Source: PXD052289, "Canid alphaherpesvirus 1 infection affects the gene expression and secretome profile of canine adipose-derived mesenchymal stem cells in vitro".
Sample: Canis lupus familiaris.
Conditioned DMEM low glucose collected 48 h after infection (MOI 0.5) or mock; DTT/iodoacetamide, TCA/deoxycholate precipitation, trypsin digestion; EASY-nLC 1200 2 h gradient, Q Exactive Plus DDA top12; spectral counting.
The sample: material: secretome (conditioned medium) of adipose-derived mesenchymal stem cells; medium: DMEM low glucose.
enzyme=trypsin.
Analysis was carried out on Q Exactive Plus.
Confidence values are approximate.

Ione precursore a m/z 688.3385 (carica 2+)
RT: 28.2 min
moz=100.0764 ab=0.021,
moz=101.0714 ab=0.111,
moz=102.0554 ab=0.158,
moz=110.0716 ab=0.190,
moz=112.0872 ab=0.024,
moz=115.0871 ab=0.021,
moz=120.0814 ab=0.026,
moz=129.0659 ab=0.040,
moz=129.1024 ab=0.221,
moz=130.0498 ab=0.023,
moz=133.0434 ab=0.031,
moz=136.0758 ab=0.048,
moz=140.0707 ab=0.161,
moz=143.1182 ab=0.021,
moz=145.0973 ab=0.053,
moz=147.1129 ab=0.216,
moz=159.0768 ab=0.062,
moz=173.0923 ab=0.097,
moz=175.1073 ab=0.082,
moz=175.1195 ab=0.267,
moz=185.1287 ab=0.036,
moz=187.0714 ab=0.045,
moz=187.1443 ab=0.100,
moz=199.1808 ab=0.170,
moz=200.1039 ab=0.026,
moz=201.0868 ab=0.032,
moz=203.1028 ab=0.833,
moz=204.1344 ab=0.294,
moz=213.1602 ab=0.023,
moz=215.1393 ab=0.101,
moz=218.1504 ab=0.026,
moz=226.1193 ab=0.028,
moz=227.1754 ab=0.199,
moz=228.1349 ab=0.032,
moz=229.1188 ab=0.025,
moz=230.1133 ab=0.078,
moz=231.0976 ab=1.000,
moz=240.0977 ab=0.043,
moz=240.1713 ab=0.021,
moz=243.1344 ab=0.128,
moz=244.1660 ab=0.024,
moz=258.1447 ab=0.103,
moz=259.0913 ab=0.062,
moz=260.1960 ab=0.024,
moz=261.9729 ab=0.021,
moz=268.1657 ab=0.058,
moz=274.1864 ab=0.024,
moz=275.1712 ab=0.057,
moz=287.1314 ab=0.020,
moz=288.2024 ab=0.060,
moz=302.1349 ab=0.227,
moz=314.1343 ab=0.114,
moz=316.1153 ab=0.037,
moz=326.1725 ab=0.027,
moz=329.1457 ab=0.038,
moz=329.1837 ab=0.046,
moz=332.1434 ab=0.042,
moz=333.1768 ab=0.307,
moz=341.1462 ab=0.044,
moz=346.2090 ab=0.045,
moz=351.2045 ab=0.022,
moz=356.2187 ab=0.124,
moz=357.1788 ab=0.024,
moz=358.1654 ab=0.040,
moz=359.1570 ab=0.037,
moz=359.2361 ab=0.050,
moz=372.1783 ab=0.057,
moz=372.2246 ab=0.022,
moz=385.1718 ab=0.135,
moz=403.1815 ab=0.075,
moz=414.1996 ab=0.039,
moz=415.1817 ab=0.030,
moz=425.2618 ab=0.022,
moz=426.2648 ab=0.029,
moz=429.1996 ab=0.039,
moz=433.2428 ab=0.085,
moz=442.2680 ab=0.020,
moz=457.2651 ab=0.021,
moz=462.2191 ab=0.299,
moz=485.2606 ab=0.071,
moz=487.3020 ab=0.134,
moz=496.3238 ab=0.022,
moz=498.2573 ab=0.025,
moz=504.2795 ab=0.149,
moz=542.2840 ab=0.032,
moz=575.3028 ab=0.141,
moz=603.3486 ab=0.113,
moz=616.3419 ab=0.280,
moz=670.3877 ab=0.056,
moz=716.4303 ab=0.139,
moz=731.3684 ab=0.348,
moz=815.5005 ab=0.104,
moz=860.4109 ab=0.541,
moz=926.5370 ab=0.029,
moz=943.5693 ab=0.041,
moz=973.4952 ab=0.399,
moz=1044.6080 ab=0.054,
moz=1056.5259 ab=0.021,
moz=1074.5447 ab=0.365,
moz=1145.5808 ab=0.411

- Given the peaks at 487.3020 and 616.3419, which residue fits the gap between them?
  Delta = 129.0399; match: glutamate (E) (residue mass 129.0426).

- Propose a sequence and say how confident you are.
  1) TEATLEDEQALR | firm, 99%

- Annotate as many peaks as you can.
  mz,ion
175.1195,y_1
288.2024,y_2
359.2361,y_3
487.3020,y_4
616.3419,y_5
731.3684,y_6
860.4109,y_7
973.4952,y_8
1074.5447,y_9
1145.5808,y_10
231.0976,b_2
302.1349,b_3
403.1815,b_4
357.1788,y_6-H2O 2+
1056.5259,y_9-H2O
385.1718,b_4-H2O
498.2573,b_5-H2O
203.1028,a_2
145.0973,int. AT-CO
173.0923,int. AT
185.1287,int. AL
187.1443,int. TL-CO
200.1039,int. QA
201.0868,int. EA
215.1393,int. TL
243.1344,int. LE
329.1457,int. EQA
101.0714,imm. Q
102.0554,imm. E
112.0872,imm. R-NH3